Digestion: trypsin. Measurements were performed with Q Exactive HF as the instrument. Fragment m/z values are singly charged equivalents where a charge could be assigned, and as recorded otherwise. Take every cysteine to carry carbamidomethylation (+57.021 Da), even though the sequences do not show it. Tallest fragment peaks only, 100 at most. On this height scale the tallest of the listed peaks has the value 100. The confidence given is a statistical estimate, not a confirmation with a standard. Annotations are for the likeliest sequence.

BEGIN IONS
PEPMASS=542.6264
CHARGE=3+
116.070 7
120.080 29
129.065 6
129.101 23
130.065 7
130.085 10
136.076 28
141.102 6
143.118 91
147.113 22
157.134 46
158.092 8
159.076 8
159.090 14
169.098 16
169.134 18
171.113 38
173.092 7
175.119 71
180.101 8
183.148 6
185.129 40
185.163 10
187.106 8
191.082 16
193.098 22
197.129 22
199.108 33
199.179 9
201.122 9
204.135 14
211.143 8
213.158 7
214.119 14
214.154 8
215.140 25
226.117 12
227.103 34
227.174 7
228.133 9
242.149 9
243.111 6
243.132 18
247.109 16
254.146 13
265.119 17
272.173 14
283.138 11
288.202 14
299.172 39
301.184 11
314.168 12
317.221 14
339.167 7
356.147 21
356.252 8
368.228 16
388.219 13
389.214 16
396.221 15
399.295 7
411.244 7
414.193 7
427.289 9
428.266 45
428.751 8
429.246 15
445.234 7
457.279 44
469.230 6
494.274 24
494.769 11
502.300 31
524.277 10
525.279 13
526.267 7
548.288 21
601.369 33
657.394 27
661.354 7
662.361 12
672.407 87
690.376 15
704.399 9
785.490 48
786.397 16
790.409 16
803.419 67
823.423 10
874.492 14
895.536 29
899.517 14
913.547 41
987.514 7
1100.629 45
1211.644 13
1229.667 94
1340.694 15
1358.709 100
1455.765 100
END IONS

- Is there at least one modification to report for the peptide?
  No reportable modification.

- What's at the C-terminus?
  Arginine, written R.

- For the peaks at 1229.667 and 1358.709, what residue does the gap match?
  The gap equals 129.042 and corresponds to glutamate (E), which has a residue mass of 129.043.

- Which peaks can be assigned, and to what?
    175.119 y1 +R
  272.173 y2 +P
  803.419 y6
  494.274 y8^2+ +AL
  1100.629 y9 +I
  1229.667 y10 +E
  1358.709 y11 +E
  1455.765 y12 +P
  171.113 b2 +GL
  158.092 y1-NH3
  411.244 y3-NH3
  786.397 y6-NH3
  1340.694 y11-H2O
  143.118 a2
  356.147 int. PEE
  469.230 int. LPEE
  136.076 imm(Y)

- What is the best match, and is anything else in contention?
  GLPEEIALPYDRPR (confident)

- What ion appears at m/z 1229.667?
  You are looking at y10 at m/z 1229.667, which corresponds to the last 10 residues (EIALPYDRPR), charge 1+.

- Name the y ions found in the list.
  y1, y2, y6, y8, y9, y10, y11 and y12.

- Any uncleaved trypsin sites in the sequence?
  It has none.

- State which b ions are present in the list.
  b2.